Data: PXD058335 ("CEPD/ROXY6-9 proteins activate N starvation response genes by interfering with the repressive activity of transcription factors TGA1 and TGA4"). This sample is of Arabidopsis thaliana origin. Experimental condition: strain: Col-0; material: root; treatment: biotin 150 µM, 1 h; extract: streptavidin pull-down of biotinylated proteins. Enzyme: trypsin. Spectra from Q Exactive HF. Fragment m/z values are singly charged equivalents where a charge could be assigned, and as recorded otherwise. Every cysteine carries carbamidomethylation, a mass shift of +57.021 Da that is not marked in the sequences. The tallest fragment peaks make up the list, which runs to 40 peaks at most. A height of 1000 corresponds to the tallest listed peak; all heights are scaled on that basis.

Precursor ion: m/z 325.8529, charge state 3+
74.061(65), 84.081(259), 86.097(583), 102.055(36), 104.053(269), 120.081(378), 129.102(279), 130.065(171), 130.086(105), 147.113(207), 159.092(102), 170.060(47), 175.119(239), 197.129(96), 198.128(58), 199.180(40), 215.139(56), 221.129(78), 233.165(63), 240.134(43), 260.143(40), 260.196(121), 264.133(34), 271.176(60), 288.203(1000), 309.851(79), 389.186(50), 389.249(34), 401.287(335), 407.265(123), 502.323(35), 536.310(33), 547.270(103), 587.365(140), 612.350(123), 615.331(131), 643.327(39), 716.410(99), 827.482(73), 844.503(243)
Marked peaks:
175.119: y_1+ +R
288.203: y_2+ +L
401.287: y_3+ +L
587.365: y_4+ +W
716.410: y_5+ +E
844.503: y_6+ +K
260.143: b_2+ +MK
389.186: b_3+ +E
271.176: y_2-NH3+
827.482: y_6-NH3+
84.081: K-NH3 immonium
86.097: L/I immonium
102.055: E immonium
104.053: M immonium
159.092: W immonium
Peptide call: MKEWLLR
Confidence in the match: high
Also possible: none close
Elemental formula: C45H74N12O10S
Calculated monoisotopic mass: 974.5372 Da
Share of listed intensity explained: 58%
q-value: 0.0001
Observed mass: 974.537 Da
Residues the ladder does not order: none